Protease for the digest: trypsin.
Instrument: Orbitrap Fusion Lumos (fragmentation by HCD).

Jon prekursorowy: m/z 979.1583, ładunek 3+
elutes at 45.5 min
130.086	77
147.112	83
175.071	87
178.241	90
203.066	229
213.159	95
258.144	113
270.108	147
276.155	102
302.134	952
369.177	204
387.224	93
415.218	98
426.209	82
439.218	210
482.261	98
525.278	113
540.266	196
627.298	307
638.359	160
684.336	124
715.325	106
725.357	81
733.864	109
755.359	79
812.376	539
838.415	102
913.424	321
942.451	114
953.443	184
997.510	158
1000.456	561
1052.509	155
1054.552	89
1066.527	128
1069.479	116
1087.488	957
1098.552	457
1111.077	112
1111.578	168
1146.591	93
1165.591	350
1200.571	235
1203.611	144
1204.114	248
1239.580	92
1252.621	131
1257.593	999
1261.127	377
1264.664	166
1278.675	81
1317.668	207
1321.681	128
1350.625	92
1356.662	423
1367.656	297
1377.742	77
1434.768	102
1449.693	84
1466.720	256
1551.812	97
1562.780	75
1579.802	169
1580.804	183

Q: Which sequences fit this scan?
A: SDVIDNANIRPGDVIVGLSSTGQSTYEK
Reliability: 0.99
Runners-up: nothing close

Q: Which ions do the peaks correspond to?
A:
y12 1257.593
y10 1087.488
b3 302.134
y9 1000.456
y7 812.376
b10 1098.552
y13 1356.662
y24 2+ 1261.127
y8 913.424
y5 627.298
b13 1367.656
b14 1466.720
y23 2+ 13C 1204.114
y11 1200.571
b2 203.066
y3 439.218
y25 2+ 1317.668
y6-H2O 2+ 369.177
y4 540.266
b15 13C 1580.804
b15 1579.802
y21 2+ 13C 1111.578
y19 2+ 997.510
internal-PGD 270.108
y23 2+ 1203.611
b12 1252.621
b13 2+ 684.336
y10-H2O 1069.479
b9 942.451
y2-H2O 258.144
y21 2+ 1111.077
b14 2+ 733.864
b7 715.325
y2 276.155
b4 415.218
internal-PGDVI 482.261
a15 1551.812
internal-VI 213.159
y22 2+ 1146.591
a4 387.224
b13-NH3 1350.625
y12-H2O 1239.580
a2 175.071
b14-NH3 1449.693
y1 147.112
internal-RPGD 426.209
b14-NH3 2+ 725.357
y6 755.359
y1-NH3 130.086
b15-NH3 1562.780

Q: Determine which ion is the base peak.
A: m/z 1257.593 = y12; the last 12 residues (GLSSTGQSTYEK), charge 1+.